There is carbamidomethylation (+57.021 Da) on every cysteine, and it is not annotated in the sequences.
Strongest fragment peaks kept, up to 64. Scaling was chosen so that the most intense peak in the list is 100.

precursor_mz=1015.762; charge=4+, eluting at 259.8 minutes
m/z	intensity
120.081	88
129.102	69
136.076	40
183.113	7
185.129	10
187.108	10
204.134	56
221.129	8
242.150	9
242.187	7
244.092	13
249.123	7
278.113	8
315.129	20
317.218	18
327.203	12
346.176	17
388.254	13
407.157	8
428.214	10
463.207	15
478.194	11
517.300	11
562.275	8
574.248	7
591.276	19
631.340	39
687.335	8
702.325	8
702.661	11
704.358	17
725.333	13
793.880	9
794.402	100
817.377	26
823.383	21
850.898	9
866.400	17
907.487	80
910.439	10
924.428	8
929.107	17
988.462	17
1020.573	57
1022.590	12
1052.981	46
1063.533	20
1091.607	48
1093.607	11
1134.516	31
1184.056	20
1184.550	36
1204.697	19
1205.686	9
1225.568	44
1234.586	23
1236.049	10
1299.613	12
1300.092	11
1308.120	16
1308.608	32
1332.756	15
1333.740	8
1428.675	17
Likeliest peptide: LMEDLDRNKDQEVNFQEYVTFLGALALIYNEALKG
Estimated probability: 0.99
Molecular formula: C182H283N45O58S
Bond coverage: 21 of 34
Source protein: Protein S100-A6 (S100A6, P06703)
Location: 56-90
Observed mass: 4059.019 Da
Order not shown by the fragments: L1-V13, K34-G35
Peak labels: 120.081: F immonium; 136.076: Y immonium; 185.129: int. AL; 187.108: y2-NH3; 204.134: y2; 221.129: int. TF-CO; 242.150: int. LGA; 242.187: int. LK; 244.092: int. DQ; 249.123: int. TF; 278.113: int. YN; 315.129: int. NEA; 317.218: y3; 346.176: a3; 388.254: y4; 407.157: int. YNE; 428.214: int. NEAL; 478.194: int. YNEA; 517.300: y5; 631.340: y6; 702.325: b17 3+; 702.661: b17 3+ 13C; 793.880: b13 2+; 794.402: y7; 823.383: b20 3+; 850.898: b14 2+; 907.487: y8; 924.428: b15 2+; 929.107: b23 3+; 988.462: b16 2+; 1020.573: y9; 1052.981: b17 2+; 1091.607: y10; 1134.516: b18 2+; 1184.056: b19 2+; 1184.550: b19 2+ 13C; 1204.697: y11; 1225.568: b20-H2O 2+; 1234.586: b20 2+; 1308.120: b21 2+; 1332.756: y13; 1428.675: b24 2+

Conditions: Source organism: Homo sapiens. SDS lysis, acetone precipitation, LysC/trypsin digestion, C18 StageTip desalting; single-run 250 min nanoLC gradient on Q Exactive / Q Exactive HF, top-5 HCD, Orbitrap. Sample conditions: material: cell line; strain: PEO1. Fragmentation = HCD.